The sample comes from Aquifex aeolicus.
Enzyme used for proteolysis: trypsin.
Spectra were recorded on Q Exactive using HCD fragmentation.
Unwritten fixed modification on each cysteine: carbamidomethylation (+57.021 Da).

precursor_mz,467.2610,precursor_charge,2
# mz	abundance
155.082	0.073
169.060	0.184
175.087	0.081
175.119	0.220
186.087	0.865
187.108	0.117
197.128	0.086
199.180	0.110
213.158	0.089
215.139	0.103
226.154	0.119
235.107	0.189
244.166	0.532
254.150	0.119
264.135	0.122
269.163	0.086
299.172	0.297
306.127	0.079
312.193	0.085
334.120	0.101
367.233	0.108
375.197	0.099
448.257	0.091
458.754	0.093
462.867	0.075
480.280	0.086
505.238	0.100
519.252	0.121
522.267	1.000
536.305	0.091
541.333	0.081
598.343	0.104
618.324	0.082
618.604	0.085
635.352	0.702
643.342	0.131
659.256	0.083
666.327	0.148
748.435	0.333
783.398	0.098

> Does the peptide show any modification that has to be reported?
No, nothing to report.

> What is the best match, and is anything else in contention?
ANLIFAER
Confidence: near certain, 99%

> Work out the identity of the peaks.
b2-NH3 at 169.060, y1 at 175.119, b2 at 186.087, b3 at 299.172, y3 at 375.197, y4-NH3 at 505.238, y4 at 522.267, y5-NH3 at 618.324, y5 at 635.352, y6 at 748.435

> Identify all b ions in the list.
b2 and b3.